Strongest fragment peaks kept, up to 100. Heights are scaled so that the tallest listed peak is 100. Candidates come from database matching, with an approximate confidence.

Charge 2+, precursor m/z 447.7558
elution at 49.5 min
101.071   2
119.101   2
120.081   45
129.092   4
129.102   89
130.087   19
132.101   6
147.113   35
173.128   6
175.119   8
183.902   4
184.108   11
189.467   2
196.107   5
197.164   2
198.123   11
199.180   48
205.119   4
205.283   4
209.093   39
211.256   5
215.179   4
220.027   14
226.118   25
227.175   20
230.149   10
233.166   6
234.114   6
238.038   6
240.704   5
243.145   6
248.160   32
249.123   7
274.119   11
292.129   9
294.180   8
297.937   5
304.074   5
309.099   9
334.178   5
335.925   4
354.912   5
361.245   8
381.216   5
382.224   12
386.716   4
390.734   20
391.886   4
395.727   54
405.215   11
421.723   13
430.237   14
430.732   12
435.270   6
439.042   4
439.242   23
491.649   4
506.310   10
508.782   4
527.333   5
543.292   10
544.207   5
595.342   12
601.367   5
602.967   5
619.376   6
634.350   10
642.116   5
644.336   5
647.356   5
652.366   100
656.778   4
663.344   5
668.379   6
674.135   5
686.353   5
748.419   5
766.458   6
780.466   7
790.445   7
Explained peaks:
| m/z | ion |
|---|---|
| 147.113 | y1 +K |
| 248.160 | y2 +T |
| 361.245 | y3 +L |
| 595.342 | y5 +SF |
| 652.366 | y6 +G |
| 780.466 | y7 +K |
| 390.734 | y7++ |
| 243.145 | b2 +NK |
| 647.356 | b6 |
| 129.102 | y1-H2O |
| 130.087 | y1-NH3 |
| 230.149 | y2-H2O |
| 634.350 | y6-H2O |
| 382.224 | y7-NH3++ |
| 226.118 | b2-NH3 |
| 439.242 | precursor-NH3++ |
| 274.119 | int. GSF-H2O |
| 292.129 | int. GSF |
| 405.215 | int. GSFL |
| 120.081 | immonium F |
Best hit: NKGSFLTK (0.99)
Elemental formula: C40H67N11O12
Monoisotopic mass: 893.4971 Da
Precursor mass error: -0.0 ppm
Intensity explained: 50%
Bonds covered: 6 of 7
Order not shown by the fragments: S4-F5

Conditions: Sample conditions: run type: standard. The fragments were produced by HCD. The peptides are synthetic standards.